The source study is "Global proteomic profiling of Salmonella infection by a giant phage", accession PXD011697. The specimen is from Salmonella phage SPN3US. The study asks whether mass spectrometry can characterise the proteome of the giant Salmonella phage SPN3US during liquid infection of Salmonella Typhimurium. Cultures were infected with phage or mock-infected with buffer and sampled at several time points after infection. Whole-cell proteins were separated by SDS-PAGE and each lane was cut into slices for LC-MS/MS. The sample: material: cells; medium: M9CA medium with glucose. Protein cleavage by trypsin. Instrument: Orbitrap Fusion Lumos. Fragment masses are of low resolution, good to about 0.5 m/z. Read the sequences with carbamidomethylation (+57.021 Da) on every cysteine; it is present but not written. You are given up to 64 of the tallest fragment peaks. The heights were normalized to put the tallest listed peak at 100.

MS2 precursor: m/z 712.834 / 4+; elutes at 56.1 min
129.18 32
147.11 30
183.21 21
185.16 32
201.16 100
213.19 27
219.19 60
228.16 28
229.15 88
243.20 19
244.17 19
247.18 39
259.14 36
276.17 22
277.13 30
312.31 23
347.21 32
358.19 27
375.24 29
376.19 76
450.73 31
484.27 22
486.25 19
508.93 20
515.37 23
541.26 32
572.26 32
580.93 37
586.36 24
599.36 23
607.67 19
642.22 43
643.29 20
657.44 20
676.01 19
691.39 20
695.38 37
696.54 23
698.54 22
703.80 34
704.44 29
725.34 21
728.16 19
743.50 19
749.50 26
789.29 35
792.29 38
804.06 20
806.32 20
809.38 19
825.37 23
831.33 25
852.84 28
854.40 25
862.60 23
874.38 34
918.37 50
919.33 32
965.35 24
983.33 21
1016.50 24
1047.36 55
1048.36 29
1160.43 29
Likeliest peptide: VEMVQIVRPEDSM[+31.9898]AALEEM[+15.9949]TGHAEK
P(correct): 80%
Lower-ranked matches: VEM[+15.9949]VQIVRPEDSM[+31.9898]AALEEMTGHAEK, probability 5%; none of these, probability 15%
Fragment assignments for the first candidate:
129.18 32 y1-H2O
147.11 30 y1
183.21 21 ?
185.16 32 ?
201.16 100 a2
213.19 27 ?
219.19 60 ?
228.16 28 ?
229.15 88 b2
243.20 19 ?
244.17 19 ?
247.18 39 ?
259.14 36 y2-NH3
276.17 22 y2
277.13 30 ?
312.31 23 ?
347.21 32 y3
358.19 27 ?
375.24 29 ?
376.19 76 ?
450.73 31 ?
484.27 22 y4
486.25 19 ?
508.93 20 ?
515.37 23 ?
541.26 32 y5
572.26 32 ?
580.93 37 y10^2
586.36 24 ?
599.36 23 ?
607.67 19 ?
642.22 43 y6
643.29 20 y6+i
657.44 20 ?
676.01 19 ?
691.39 20 ?
695.38 37 ?
696.54 23 ?
698.54 22 ?
703.80 34 ?
704.44 29 ?
725.34 21 ?
728.16 19 ?
743.50 19 ?
749.50 26 ?
789.29 35 y7
792.29 38 ?
804.06 20 ?
806.32 20 ?
809.38 19 b14^2
825.37 23 ?
831.33 25 ?
852.84 28 ?
854.40 25 ?
862.60 23 ?
874.38 34 y23^3
918.37 50 y8
919.33 32 y8+i
965.35 24 ?
983.33 21 ?
1016.50 24 y18-H2O^2
1047.36 55 y9
1048.36 29 y9+i
1160.43 29 y10